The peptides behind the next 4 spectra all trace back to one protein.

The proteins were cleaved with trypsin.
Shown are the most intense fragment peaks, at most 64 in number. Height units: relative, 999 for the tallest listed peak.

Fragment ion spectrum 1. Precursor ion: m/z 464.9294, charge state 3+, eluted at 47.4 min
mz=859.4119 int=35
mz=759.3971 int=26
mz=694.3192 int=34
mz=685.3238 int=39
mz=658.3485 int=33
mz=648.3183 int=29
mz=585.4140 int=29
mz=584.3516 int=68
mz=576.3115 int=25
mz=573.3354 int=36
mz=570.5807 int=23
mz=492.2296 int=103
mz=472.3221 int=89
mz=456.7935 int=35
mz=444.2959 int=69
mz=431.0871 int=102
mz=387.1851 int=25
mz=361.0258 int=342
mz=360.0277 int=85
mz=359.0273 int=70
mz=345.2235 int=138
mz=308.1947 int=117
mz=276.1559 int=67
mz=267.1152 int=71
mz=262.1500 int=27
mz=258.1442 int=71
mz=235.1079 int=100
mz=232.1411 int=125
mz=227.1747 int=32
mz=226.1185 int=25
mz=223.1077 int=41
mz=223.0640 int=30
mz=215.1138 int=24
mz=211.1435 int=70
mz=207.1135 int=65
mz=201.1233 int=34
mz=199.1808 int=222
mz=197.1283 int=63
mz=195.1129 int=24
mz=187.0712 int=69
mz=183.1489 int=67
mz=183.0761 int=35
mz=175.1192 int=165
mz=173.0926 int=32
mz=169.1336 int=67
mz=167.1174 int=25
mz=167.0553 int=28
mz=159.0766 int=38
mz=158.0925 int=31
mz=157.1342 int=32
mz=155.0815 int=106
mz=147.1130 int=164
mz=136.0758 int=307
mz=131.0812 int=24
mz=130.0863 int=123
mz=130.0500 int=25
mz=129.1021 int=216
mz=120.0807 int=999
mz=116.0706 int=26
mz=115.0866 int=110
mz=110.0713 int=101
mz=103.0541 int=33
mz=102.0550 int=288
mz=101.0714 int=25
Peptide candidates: {"LLPPLPNGVSEEK": "very high"}
Fragment annotation:
* 102.0550 = E immonium
* 129.1021 = y1-H2O
* 130.0863 = y1-NH3
* 147.1130 = y1
* 199.1808 = a2
* 227.1747 = b2
* 258.1442 = y2-H2O
* 276.1559 = y2
* 387.1851 = y3-H2O
* 492.2296 = y4
* 648.3183 = y6
* 859.4119 = y8

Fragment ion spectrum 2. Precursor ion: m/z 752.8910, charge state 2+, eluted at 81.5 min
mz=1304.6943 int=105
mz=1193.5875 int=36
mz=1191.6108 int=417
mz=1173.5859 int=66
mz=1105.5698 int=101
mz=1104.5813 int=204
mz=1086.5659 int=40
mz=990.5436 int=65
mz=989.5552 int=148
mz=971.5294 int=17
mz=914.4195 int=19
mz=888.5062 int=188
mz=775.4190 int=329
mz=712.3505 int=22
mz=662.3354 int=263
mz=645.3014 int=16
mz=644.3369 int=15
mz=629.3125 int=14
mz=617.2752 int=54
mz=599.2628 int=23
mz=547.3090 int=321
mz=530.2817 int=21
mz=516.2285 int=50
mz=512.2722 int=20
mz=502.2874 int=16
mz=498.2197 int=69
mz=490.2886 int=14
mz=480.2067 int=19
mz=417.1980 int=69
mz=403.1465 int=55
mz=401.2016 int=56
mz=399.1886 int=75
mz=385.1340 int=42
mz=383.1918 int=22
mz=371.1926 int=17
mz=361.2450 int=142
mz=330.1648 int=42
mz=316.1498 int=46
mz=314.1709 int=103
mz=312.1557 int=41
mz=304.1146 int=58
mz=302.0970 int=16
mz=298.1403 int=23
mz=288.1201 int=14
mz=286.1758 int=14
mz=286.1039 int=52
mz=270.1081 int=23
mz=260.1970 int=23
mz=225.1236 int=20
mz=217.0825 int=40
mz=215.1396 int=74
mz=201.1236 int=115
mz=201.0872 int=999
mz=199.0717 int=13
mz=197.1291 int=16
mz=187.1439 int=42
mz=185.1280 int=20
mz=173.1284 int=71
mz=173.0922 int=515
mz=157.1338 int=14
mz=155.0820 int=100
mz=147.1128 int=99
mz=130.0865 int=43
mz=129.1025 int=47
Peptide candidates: {"AEISDTLLDSEAIK": "very high"}
Fragment annotation:
* 129.1025 = y1-H2O
* 130.0865 = y1-NH3
* 147.1128 = y1
* 157.1338 = int. AI-CO
* 173.0922 = a2
* 173.1284 = int. IS-CO
* 185.1280 = int. AI
* 187.1439 = int. TL-CO
* 197.1291 = int. TL-H2O
* 199.0717 = int. DT-H2O
* 201.0872 = b2
* 201.1236 = int. IS
* 215.1396 = int. TL
* 217.0825 = int. DT
* 260.1970 = y2
* 270.1081 = int. SEA-H2O
* 286.1039 = int. SDT-H2O
* 286.1758 = a3
* 288.1201 = int. SEA
* 298.1403 = int. ISD-H2O
* 304.1146 = int. SDT
* 312.1557 = int. EIS-H2O
* 314.1709 = b3
* 316.1498 = int. ISD
* 330.1648 = int. EIS
* 383.1918 = b4-H2O
* 401.2016 = b4
* 403.1465 = int. DSEA
* 417.1980 = int. ISDT
* 498.2197 = b5-H2O
* 516.2285 = b5
* 530.2817 = y5-NH3
* 547.3090 = y5
* 599.2628 = b6-H2O
* 617.2752 = b6
* 662.3354 = y6
* 712.3505 = b7-H2O
* 775.4190 = y7
* 888.5062 = y8
* 989.5552 = y9
* 1086.5659 = y10-H2O
* 1104.5813 = y10
* 1191.6108 = y11
* 1304.6943 = y12

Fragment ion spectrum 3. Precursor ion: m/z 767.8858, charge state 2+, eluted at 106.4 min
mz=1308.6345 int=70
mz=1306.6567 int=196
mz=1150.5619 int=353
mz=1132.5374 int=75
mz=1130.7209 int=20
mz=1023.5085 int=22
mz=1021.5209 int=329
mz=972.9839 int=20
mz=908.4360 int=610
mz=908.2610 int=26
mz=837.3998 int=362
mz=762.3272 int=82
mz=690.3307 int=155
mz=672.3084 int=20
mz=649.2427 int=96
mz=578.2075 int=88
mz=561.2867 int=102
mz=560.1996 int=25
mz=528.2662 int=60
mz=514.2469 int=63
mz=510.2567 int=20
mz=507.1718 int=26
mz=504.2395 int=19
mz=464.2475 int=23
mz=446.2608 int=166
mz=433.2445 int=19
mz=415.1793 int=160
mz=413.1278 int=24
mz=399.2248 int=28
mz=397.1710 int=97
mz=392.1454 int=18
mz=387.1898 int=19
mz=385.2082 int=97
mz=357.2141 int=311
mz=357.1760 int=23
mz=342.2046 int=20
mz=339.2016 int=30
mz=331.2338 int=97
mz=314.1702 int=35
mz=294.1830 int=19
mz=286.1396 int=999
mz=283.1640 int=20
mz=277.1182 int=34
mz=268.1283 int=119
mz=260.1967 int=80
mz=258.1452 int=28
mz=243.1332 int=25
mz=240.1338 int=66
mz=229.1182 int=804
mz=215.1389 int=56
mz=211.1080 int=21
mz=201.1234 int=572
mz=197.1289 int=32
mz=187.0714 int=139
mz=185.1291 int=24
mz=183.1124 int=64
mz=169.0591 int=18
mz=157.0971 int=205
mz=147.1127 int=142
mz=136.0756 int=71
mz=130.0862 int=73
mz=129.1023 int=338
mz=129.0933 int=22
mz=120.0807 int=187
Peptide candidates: {"VEGVEIAFEDDAIK": "very high"}
Fragment annotation:
* 120.0807 = F immonium
* 129.1023 = y1-H2O
* 130.0862 = y1-NH3
* 147.1127 = y1
* 157.0971 = int. GV
* 169.0591 = int. EG-H2O
* 185.1291 = int. IA
* 187.0714 = int. EG
* 201.1234 = a2
* 211.1080 = b2-H2O
* 215.1389 = int. EI-CO
* 229.1182 = b2
* 243.1332 = int. EI
* 258.1452 = a3
* 260.1967 = y2
* 268.1283 = b3-H2O
* 277.1182 = int. FE
* 286.1396 = b3
* 314.1702 = int. EIA
* 331.2338 = y3
* 342.2046 = int. VEI
* 357.2141 = a4
* 385.2082 = b4
* 392.1454 = int. FED
* 399.2248 = int. GVEI
* 415.1793 = int. EGVE
* 446.2608 = y4
* 507.1718 = int. FEDD
* 514.2469 = b5
* 561.2867 = y5
* 690.3307 = y6
* 837.3998 = y7
* 908.4360 = y8
* 1021.5209 = y9
* 1150.5619 = y10
* 1306.6567 = y12

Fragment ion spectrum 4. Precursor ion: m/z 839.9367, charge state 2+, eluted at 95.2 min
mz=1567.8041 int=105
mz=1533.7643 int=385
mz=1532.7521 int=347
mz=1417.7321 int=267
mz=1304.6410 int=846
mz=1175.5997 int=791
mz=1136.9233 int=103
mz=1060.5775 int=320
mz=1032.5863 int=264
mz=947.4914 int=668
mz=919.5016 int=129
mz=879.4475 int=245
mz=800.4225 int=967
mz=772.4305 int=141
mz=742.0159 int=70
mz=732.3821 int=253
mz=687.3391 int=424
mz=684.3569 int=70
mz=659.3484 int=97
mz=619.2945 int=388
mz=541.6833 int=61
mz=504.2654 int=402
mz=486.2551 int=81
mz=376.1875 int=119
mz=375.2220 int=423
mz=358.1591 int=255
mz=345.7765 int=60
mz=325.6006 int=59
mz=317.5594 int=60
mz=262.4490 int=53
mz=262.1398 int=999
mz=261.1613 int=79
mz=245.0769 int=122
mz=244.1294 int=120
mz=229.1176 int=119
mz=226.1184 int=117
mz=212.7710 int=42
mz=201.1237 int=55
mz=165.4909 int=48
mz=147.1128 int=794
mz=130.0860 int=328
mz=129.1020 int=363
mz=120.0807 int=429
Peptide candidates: {"RAESSGVIFIDEIDK": "very high"}
Fragment annotation:
* 120.0807 = F immonium
* 129.1020 = y1-H2O
* 130.0860 = y1-NH3
* 147.1128 = y1
* 201.1237 = int. ID-CO
* 229.1176 = int. ID
* 244.1294 = y2-H2O
* 245.0769 = int. DE
* 261.1613 = int. IF
* 262.1398 = y2
* 358.1591 = int. IDE
* 375.2220 = y3
* 376.1875 = int. FID
* 486.2551 = y4-H2O
* 504.2654 = y4
* 619.2945 = y5
* 659.3484 = a7
* 687.3391 = b7
* 732.3821 = y6
* 772.4305 = a8
* 800.4225 = b8
* 879.4475 = y7
* 919.5016 = a9
* 947.4914 = b9
* 1032.5863 = a10
* 1060.5775 = b10
* 1175.5997 = b11
* 1304.6410 = b12
* 1417.7321 = b13
* 1532.7521 = b14
* 1533.7643 = b14+i

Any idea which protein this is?
ATP-dependent protease ATPase subunit HslU (hslU, O25254, Helicobacter pylori).

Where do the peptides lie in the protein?
LLPPLPNGVSEEK (137-149), AEISDTLLDSEAIK (226-239), RAESSGVIFIDEIDK (245-259), VEGVEIAFEDDAIK (361-374).

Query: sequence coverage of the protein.
56 of the 443 residues, or 13%.